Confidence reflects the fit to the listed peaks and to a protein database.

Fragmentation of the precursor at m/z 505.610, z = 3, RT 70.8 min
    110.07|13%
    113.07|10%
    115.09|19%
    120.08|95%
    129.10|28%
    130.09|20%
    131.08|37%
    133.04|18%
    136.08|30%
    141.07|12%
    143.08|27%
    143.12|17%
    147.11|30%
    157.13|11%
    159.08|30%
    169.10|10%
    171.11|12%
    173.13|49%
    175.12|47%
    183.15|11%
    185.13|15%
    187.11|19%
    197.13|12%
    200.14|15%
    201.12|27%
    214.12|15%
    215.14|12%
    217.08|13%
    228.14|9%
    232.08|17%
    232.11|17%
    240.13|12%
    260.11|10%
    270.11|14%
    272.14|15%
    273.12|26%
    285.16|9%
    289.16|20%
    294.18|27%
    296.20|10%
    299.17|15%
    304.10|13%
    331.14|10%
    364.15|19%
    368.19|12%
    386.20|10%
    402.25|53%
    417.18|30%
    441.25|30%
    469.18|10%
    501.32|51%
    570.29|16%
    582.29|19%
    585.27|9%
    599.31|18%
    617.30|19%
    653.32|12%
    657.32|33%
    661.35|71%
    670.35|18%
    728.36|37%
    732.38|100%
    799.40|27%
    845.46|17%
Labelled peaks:
175.12  y1
289.16  y2
402.25  y3
501.32  y4
661.35  y5
732.38  y6
845.46  y7
159.08  b2
273.12  b3
386.20  b4
599.31  b7
670.35  b8
272.14  y2-NH3
141.07  b2-H2O
368.19  b4-H2O
582.29  b7-NH3
653.32  b8-NH3
131.08  a2
214.12  internal-AAA
285.16  internal-AAAA
299.17  internal-ANL
331.14  internal-AC[Carbamidomethyl]V
133.04  imm(C(cam))
Leading candidate: SANLAAAAIAC[Carbamidomethyl]VLNR (99%)
PTMs: carbamidomethylation on C11; Formula: C63H111N21O20S; Theoretical neutral mass: 1513.8035 Da; Cleavages seen: 11 of 14; Neutral mass: 1513.808 Da; Order not shown by the fragments: S1-A2
Probable co-eluting peptide: ISIGMDVAASEFFK [z=3] - y1 147.11, b2 201.12, y2 294.18, y3 441.25, y4 570.29, b6 617.30, y5 657.32, y6 728.36, y7 799.40

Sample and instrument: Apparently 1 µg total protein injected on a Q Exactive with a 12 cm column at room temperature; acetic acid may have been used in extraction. The enzyme used for digestion was trypsin. Fragmentation mode: HCD.